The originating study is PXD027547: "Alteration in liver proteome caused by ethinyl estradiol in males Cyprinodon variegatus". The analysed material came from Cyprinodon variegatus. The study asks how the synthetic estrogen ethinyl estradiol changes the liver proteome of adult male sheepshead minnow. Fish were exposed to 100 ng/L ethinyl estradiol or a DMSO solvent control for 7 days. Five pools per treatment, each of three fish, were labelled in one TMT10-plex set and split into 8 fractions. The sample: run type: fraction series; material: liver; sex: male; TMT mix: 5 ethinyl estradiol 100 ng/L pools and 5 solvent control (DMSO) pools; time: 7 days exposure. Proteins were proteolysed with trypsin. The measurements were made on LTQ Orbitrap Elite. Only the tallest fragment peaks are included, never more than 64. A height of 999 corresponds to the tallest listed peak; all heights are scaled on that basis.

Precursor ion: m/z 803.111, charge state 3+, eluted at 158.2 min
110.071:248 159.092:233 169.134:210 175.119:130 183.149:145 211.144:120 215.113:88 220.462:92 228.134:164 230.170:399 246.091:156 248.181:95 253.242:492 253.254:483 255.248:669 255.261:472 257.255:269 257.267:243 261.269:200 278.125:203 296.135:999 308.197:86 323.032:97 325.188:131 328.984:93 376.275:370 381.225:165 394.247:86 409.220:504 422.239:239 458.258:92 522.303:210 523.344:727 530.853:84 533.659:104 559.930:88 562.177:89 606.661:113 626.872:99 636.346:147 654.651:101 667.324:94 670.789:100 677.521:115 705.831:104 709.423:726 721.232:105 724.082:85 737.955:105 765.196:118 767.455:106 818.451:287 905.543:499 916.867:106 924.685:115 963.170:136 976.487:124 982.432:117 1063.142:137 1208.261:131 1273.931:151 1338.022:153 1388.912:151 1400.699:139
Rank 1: SAHILNLSPPLNMNPVWFK[TMT6plex] - 90%
Mods: a TMT 6/10/11-plex tag on K19
Elemental formula: C110[13C]4H176N27[15N]O27S
Calculated monoisotopic mass: 2406.3085 Da
Cleavages seen: 8 of 18
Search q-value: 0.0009
Neutral mass: 2406.311 Da
Residues the ladder does not order: S1-H3, L7-N14, P15-V16
Peak annotations:
110.071 → immonium H
159.092 → immonium W
230.170 → whole tag
278.125 → b3-H2O
296.135 → b3
308.197 → int. PPL
325.188 → int. PLN
376.275 → y1
381.225 → a4
409.220 → b4
422.239 → int. PPLN
458.258 → b9-H2O 2+
522.303 → b5
523.344 → y2
636.346 → b6
667.324 → int. PPLNMN
709.423 → y3
818.451 → b8-H2O
905.543 → y5